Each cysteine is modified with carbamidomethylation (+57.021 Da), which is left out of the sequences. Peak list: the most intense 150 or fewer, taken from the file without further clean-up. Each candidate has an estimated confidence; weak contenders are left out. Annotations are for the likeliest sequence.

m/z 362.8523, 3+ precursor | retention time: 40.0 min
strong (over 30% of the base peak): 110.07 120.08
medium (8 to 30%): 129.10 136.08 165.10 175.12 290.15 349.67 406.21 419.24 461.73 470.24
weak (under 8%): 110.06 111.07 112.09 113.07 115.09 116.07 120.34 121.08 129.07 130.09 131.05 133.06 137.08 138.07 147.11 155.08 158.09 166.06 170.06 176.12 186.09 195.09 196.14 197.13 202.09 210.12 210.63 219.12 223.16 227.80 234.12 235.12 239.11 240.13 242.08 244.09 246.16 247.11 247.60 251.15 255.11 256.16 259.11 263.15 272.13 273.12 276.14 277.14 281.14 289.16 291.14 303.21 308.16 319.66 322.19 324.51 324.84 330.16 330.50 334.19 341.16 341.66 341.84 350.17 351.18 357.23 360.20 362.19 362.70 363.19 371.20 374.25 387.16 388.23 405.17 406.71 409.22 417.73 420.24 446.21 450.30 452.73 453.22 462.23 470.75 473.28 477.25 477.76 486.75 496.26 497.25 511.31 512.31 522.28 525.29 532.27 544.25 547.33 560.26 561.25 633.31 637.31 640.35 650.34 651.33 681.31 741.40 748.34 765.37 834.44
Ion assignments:
- y1+ +R, 175.12
- y2+ +D, 290.15
- y3+ +D, 405.17
- y4++ +R, 281.14
- y5++ +H, 349.67
- y6++ +I, 406.21
- y7++ +Q, 470.24
- b2+ +FQ, 276.14
- y1-NH3+, 158.09
- y2-H2O+, 272.13
- y2-NH3+, 273.12
- y3-H2O+, 387.16
- y4-NH3+, 544.25
- y5-NH3+, 681.31
- y5-NH3++, 341.16
- y7-NH3++, 461.73
- b2-NH3+, 259.11
- b3-H2O+, 371.20
- internal-IH-CO, 223.16
- internal-IH, 251.15
- internal-IHRD, 522.28
- H immonium, 110.07
- R-NH3 immonium, 112.09
- F immonium, 120.08
- H immonium isotope, 111.07
- F immonium isotope, 121.08
- y1+ isotope, 176.12
- y5-NH3++ isotope, 341.66
- y5++ isotope, 350.17
- y6++ isotope, 406.71
- y7-NH3++ isotope, 462.23
- y7++ isotope, 470.75
Candidate: FQIHRDDR [0.99]
Formula: C46H71N17O14 | Bond coverage: 7 of 7 | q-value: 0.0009 | Protein: E3 ubiquitin-protein ligase HUWE1 (Huwe1, Q7TMY8) | Residues: 4326-4333 | Precursor neutral mass: 1085.535 Da

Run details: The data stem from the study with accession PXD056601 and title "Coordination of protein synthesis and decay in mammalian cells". The sample under study is from Mus musculus. The protease used was trypsin. Precursors were fragmented using HCD; instrument: Orbitrap Exploris 480.